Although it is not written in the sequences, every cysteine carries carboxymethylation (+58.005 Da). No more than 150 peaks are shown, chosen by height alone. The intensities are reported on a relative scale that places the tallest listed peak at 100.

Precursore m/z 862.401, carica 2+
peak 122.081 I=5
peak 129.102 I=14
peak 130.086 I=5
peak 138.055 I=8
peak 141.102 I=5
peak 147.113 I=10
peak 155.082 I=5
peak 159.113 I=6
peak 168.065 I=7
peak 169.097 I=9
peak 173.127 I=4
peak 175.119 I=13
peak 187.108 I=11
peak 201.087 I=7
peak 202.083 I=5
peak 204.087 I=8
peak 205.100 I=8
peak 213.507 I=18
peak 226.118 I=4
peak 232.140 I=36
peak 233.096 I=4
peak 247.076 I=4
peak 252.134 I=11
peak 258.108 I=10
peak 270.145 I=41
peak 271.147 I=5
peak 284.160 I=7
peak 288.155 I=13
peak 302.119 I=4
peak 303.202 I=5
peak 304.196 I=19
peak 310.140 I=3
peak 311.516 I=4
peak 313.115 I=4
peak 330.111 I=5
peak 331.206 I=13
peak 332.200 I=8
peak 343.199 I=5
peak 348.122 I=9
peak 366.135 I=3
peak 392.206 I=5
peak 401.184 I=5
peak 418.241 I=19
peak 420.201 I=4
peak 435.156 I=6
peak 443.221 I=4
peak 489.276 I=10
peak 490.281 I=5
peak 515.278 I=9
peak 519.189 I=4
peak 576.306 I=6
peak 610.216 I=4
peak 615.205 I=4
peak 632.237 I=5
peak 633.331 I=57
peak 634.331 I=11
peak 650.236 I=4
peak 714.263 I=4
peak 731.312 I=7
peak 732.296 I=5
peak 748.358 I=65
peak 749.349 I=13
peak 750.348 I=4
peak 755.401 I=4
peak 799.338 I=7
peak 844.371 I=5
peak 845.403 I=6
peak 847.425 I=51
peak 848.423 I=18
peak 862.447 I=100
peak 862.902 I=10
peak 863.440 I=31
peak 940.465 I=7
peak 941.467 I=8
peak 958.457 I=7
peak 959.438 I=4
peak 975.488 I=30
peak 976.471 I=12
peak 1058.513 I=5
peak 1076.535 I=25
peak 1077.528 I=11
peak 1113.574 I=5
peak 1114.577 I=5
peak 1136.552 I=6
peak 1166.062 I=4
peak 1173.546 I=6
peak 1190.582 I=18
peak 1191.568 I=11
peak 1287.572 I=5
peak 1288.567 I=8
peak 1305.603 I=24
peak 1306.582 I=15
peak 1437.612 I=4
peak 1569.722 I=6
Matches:
1. VSTMDNTQVDGSASVGR, 99%
PTMs: none | Elemental formula: C67H114N22O29S | Backbone bonds with an ion: 15 of 16 | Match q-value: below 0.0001 | Neutral mass: 1722.787 Da
Fragment matches: {"159.113": "a2", "169.097": "b2-H2O", "175.119": "y1", "187.108": "b2", "205.100": "int(TM-CO)", "232.140": "y2", "233.096": "int(TM)", "247.076": "int(MD)", "270.145": "b3-H2O", "271.147": "b3-H2O M+1", "288.155": "b3", "330.111": "int(TMD-H2O)", "331.206": "y3", "348.122": "int(TMD)", "401.184": "b4-H2O", "418.241": "y4", "435.156": "int(STMD)", "443.221": "int(NTQV)", "489.276": "y5", "490.281": "y5 M+1", "576.306": "y6", "633.331": "y7", "634.331": "y7 M+1", "748.358": "y8", "847.425": "y9", "848.423": "y9 M+1", "958.457": "y10-NH3", "975.488": "y10", "1058.513": "y11-H2O", "1076.535": "y11", "1173.546": "y12-NH3", "1190.582": "y12", "1305.603": "y13"}

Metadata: The study's record names Callithrix jacchus and Mus musculus. Experimental condition: health: normal; time: adult; extract: postsynaptic density fraction. Digestion of the proteins employed trypsin. Fragmentation: HCD; instrument: Q Exactive HF-X.